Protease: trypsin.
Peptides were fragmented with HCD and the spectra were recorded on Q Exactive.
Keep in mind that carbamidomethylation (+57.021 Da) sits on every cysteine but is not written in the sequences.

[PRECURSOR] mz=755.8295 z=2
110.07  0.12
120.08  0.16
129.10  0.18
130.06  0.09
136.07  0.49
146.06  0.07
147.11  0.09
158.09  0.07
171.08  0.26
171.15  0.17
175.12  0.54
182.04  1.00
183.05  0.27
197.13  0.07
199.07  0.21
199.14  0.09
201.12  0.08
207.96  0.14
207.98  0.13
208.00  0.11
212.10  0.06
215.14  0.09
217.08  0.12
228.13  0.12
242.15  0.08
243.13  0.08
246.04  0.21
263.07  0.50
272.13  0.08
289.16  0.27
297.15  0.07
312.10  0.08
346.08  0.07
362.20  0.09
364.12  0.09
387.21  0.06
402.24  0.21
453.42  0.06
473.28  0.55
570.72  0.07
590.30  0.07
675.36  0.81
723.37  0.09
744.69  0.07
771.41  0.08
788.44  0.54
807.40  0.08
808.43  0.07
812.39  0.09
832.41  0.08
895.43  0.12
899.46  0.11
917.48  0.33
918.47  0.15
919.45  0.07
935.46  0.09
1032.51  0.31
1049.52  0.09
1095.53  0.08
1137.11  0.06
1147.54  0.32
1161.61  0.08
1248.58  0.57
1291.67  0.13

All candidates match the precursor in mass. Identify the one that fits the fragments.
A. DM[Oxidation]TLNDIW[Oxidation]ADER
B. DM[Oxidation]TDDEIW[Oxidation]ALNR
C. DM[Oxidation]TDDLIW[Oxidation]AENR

DM[Oxidation]TDDEIW[Oxidation]ALNR, choice B. Matches (b and y ions) = 5 for A, 12 for B and 8 for C.

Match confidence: 0.90
Assignments: 158.09: y1-NH3, 175.12: y1, 199.07: b2-CH4SO, 215.14: int EI-CO, 217.08: int TD, 228.13: int LN, 243.13: int EI, 263.07: b2, 272.13: y2-NH3, 289.16: y2, 364.12: b3, 402.24: y3, 473.28: y4, 675.36: y5, 771.41: y6-NH3, 788.44: y6, 899.46: y7-H2O, 917.48: y7, 1032.51: y8, 1147.54: y9, 1248.58: y10